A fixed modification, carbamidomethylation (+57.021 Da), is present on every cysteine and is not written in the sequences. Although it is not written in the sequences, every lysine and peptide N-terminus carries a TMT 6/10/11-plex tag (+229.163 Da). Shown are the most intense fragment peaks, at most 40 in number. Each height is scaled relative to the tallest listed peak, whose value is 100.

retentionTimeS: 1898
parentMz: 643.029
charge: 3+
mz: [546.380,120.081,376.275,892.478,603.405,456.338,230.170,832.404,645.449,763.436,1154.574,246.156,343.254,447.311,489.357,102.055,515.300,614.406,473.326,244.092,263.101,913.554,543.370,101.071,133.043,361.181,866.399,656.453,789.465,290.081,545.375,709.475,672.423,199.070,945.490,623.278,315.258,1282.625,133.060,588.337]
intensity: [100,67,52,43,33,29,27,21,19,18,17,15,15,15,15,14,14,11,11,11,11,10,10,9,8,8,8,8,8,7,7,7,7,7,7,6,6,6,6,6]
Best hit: LLFCEFDQVGLK (prob. 0.99)
Intensity explained: 72% | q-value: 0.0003 | Precursor neutral mass: 1926.065 Da | Order not shown by the fragments: F6-D7
Labelled peaks:
imm. Q	101.071
imm. E	102.055
imm. F	120.081
imm. C(cam)	133.043
tag ion	230.170
int. DQ	244.092
int. FD	263.101
int. CE	290.081
a1	315.258
b1	343.254
y1	376.275
b2	456.338
y2	489.357
y3	546.380
b3	603.405
y4	645.449
b4	763.436
b5	892.478
b7	1154.574
b8	1282.625

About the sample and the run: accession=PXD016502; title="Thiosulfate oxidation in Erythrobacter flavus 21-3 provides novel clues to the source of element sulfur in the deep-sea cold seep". organism=Qipengyuania flava. Sample details: strain: 21-3; genome: CP032228; material: cells; genotype: wild type; medium: 2216E marine broth in artificial seawater. Protease: trypsin. MS/MS on Q Exactive Plus, fragmentation by HCD.